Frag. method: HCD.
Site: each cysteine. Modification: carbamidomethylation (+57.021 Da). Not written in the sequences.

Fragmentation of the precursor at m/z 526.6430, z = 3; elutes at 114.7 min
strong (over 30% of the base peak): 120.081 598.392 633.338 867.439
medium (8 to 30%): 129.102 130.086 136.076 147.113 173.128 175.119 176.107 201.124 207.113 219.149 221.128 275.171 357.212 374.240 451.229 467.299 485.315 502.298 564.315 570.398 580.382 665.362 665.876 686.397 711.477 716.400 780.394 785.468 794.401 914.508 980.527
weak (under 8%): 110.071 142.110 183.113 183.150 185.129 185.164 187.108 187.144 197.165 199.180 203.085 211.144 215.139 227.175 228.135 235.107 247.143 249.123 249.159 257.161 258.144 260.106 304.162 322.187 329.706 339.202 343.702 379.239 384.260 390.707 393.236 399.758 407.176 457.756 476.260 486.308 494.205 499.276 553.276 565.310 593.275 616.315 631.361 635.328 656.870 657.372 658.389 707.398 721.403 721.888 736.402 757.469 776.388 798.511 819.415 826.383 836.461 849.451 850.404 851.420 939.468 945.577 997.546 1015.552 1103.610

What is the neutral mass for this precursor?
It is 1576.907 Da, since (m/z − 1.00728) × 3 gives that value.

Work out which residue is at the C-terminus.
Lysine (K).

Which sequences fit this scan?
KIAATIISFMQVQK (high, 99%)

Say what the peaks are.
147.113 y1+ | 275.171 y2+ | 374.240 y3+ | 502.298 y4+ | 633.338 y5+ | 390.707 y6++ | 867.439 y7+ | 980.527 y8+ | 384.260 b4+ | 598.392 b6+ | 711.477 b7+ | 798.511 b8+ | 399.758 b8++ | 945.577 b9+ | 716.400 b13++ | 129.102 y1-H2O+ | 130.086 y1-NH3+ | 257.161 y2-H2O+ | 258.144 y2-NH3+ | 357.212 y3-NH3+ | 616.315 y5-NH3+ | 467.299 b5-H2O+ | 580.382 b6-H2O+ | 707.398 b13-H2O++ | 570.398 a6+ | 173.128 IS-CO internal | 183.113 IS-H2O internal | 185.129 IA internal | 187.144 TI-CO internal | 199.180 II-CO internal | 201.124 IS internal | 207.113 SF-CO internal | 215.139 TI internal | 227.175 II internal | 228.135 QV internal | 235.107 SF internal | 260.106 MQ internal | 407.176 FMQ internal | 494.205 SFMQ internal | 120.081 imm(F)

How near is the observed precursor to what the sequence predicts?
The mass error is +3.9 ppm, as the calculated m/z is 526.6410.

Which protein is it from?
cGMP-specific 3',5'-cyclic phosphodiesterase (PDE5A, O76074), residues 353 to 366.

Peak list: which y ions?
y1, y2, y3, y4, y5, y6, y7 and y8.

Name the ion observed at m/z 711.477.
m/z 711.477 = b7+; the first 7 residues (KIAATII), charge 1+.